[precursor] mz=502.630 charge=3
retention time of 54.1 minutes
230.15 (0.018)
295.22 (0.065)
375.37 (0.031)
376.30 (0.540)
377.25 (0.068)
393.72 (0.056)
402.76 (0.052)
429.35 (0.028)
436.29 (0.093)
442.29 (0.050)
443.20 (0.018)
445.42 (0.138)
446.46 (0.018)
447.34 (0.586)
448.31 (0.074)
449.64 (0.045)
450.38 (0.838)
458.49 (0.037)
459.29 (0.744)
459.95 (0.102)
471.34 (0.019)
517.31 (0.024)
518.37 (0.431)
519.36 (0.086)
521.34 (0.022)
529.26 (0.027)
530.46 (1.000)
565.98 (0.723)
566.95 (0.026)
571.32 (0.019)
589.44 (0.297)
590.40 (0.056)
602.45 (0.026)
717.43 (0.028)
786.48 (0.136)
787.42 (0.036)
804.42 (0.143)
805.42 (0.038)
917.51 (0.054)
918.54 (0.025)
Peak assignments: 376.30 is y1 | 447.34 is y2 | 518.37 is y3 | 589.44 is y4 | 295.22 is y4++ | 471.34 is b3 | 602.45 is b4 | 717.43 is b5 | 804.42 is b6 | 402.76 is b6++ | 917.51 is b7 | 459.29 is b7++ | 530.46 is b9++ | 565.98 is b10++ | 429.35 is y2-H2O | 786.48 is b6-H2O | 393.72 is b6-H2O++ | 450.38 is b7-H2O++ | 521.34 is b9-H2O++ | 377.25 is y1 13C | 448.31 is y2 13C | 519.36 is y3 13C | 590.40 is y4 13C | 787.42 is b6-H2O 13C | 805.42 is b6 13C | 918.54 is b7 13C
Best candidate: [TMT6plex]-GLAMDSIAAAK[TMT6plex] - 0.99
PTMs: a TMT 6/10/11-plex tag on the N-terminus and a TMT 6/10/11-plex tag on K11
Formula: C60[13C]8H118N14[15N]2O19S
Calculated mass: 1504.8689 Da
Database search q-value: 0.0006
From protein: transketolase (PCAL00307_LOCUS8523, A0A7S4E6F1)
Species: Pelagomonas calceolata
Precursor neutral mass: 1504.868 Da

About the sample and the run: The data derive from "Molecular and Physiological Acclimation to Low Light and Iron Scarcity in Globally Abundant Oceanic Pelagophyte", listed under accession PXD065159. organism=Pelagomonas calceolata. Cell pellets lysed, proteins reduced, alkylated, trypsin digested, C18 desalted, TMT10plex labelled with pooled reference channels, five sets fractionated by high-pH C18 and analysed on an LTQ Orbitrap Velos. The sample: strain: CCMP1756; material: cells; medium: Aquil synthetic seawater; mixed conditions: iron replete, deplete and resupply at high and low light, day and night, plus pooled reference; fraction: 4. The sample was digested using trypsin. Acquisition details: instrument LTQ Orbitrap Velos, fragmentation CID. Expect fragment mass errors of up to 0.5 m/z.